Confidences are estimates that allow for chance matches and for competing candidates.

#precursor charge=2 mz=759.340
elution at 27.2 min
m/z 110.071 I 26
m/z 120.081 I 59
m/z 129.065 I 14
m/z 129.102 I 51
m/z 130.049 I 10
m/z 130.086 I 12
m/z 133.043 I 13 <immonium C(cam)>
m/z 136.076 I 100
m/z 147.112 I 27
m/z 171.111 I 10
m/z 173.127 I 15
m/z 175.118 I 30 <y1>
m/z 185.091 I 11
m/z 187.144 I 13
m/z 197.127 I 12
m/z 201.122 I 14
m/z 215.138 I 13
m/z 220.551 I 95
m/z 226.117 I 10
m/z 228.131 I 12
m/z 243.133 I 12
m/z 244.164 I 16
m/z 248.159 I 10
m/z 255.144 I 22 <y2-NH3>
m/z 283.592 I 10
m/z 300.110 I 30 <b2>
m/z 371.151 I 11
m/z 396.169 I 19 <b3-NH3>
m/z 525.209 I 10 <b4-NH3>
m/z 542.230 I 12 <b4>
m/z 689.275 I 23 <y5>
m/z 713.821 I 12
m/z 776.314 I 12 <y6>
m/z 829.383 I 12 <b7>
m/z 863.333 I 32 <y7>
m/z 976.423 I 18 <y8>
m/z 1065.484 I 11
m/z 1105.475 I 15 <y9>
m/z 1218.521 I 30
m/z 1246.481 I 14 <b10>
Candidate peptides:
#1 C[Pyro-carbamidomethyl]RIEISSPC[Carbamidomethyl]C[Carbamidomethyl]PR - favoured, 75%
Measured neutral mass: 1516.665 Da

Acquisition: Enzyme used for proteolysis: trypsin. Instrument used: Q Exactive HF. Fragmentation used: HCD.